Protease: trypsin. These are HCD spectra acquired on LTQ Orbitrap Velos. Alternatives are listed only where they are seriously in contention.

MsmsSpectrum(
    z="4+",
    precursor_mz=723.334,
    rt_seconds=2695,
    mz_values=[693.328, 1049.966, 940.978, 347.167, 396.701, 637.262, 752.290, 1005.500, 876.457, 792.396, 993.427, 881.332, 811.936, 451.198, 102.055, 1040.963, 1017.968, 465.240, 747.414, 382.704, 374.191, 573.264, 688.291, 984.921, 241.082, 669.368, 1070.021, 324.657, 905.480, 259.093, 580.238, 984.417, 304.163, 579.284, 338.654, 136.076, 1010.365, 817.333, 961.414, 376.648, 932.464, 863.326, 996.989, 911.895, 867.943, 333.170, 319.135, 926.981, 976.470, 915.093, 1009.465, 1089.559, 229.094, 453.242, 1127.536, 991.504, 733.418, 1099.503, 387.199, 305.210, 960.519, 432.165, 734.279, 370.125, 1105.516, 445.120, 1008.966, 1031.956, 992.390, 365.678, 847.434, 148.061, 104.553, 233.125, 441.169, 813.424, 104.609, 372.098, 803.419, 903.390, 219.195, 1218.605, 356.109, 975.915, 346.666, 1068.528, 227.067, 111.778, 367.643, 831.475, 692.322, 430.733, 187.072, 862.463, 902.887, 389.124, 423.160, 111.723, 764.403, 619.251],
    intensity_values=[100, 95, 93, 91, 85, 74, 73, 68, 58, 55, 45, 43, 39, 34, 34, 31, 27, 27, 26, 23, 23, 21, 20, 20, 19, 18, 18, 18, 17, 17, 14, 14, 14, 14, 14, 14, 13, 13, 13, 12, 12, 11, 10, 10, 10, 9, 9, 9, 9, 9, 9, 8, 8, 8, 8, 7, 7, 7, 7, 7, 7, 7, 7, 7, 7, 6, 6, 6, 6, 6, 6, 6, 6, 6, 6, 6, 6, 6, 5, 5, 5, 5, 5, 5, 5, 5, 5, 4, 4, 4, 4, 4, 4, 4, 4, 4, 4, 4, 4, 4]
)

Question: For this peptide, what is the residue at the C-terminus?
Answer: It is glutamate (E).

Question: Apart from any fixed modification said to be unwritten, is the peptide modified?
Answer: Yes. Present: an iTRAQ 8-plex tag on the N-terminus, carbamidomethylation on C1 and oxidation on M19.

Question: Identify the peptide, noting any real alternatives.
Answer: [iTRAQ8plex]-C[Carbamidomethyl]NNVLYIRGVEEEEEDGEM[Oxidation]RE
Match probability: 99%

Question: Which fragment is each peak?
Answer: y1+ (148.061), y2+ (304.163), y3+ (451.198), y4+ (580.238), y5+ (637.262), y5++ (319.135), y6+ (752.290), y6++ (376.648), y7+ (881.332), y7++ (441.169), y8+ (1010.365), y15++ (911.895), y16++ (993.427), y17++ (1049.966), y18++ (1099.503), b1+ (465.240), b2+ (579.284), b3+ (693.328), b4+ (792.396), b5+ (905.480), b8++ (669.368), b10++ (747.414), b11++ (811.936), b12++ (876.457), b13++ (940.978), b14++ (1005.500), b15++ (1070.021), b16++ (1127.536), b20+++ (915.093), y3-CH4SO+ (387.199), y5-CH4SO+ (573.264), y5-H2O+ (619.251), y6-CH4SO+ (688.291), y6-H2O+ (734.279), y6-H2O++ (367.643), y7-CH4SO+ (817.333), y7-H2O+ (863.326), y7-H2O++ (432.165), y15-H2O++ (902.887), y16-CH4SO++ (961.414), y16-H2O++ (984.417), y17-CH4SO++ (1017.968), y17-H2O++ (1040.963), b11-NH3++ (803.419), b12-NH3++ (867.943), b13-NH3++ (932.464), b14-NH3++ (996.989), a4+ (764.403), internal GE (187.072), internal NN (229.094), internal EE-H2O (241.082), internal EE (259.093), immonium E (102.055), immonium Y (136.076), whole tag (305.210), y15-H2O++ M+1 (903.390), y16-H2O++ M+1 (984.921)